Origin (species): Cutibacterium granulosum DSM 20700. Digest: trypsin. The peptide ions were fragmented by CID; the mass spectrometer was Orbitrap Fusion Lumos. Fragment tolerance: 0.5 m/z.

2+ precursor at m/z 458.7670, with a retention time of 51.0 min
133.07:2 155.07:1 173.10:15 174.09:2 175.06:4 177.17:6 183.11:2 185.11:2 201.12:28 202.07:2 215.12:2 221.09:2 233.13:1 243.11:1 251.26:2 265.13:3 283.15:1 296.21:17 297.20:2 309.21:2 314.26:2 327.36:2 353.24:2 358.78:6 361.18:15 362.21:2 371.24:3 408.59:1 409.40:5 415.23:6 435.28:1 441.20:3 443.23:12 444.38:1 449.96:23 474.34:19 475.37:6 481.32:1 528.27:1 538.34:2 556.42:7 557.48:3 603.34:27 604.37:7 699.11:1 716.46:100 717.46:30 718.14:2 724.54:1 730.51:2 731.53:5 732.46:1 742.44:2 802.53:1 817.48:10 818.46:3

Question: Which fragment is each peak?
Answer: y1 +R (175.06); y2 +W (361.18); y3 +I (474.34); y4 +E (603.34); y5 +L (716.46); y5(2+) (358.78); y6 +T (817.48); y6(2+) (409.40); b2 +VT (201.12); b4 +LE (443.23); b5 +I (556.42); b3-H2O (296.21); a2 (173.10); a4 (415.23); precursor-H2O(2+) (449.96); y2 iso1 (362.21); b4 iso1 (444.38); y3 iso1 (475.37); b5 iso1 (557.48); y4 iso1 (604.37); y5 iso1 (717.46); y6 iso1 (818.46)

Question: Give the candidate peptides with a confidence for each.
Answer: VTLEIWR
Conf.: 99%